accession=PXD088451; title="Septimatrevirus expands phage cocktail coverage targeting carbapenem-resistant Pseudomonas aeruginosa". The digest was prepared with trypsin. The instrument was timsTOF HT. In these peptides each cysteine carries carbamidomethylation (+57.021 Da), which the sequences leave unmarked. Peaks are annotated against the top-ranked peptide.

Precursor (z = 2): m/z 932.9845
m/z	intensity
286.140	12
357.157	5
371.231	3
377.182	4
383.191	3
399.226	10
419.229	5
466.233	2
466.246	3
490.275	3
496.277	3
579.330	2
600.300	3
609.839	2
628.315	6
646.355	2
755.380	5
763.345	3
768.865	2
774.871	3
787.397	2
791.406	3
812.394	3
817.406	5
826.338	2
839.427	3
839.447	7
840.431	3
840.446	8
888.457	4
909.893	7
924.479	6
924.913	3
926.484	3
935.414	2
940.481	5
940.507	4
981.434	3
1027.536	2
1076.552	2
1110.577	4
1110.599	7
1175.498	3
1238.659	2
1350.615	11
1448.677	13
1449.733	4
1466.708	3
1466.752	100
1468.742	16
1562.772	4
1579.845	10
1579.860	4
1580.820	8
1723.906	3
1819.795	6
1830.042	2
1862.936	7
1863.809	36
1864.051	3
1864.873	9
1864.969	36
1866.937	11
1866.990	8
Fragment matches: b3 at 286.140 | a4 at 371.231 | b4 at 399.226 | y3 at 466.246 | b5 at 496.277 | y4 at 579.330 | int. PMQGLT at 628.315 | b7 at 755.380 | b8 at 812.394 | y6 at 839.447 | precursor-NH3^2 at 924.479 | y7 at 940.481 | y9 at 1110.599 | y10 at 1238.659 | y12-NH3 at 1449.733 | y12 at 1466.752 | y13 at 1579.845 | precursor at 1864.969
Proposed sequence: GEVIPMQGLTPYLQYR (confidence 99%)
Molecular formula: C85H133N21O24S | Calculated mass: 1863.9553 Da | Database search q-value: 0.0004 | Precursor neutral mass: 1863.954 Da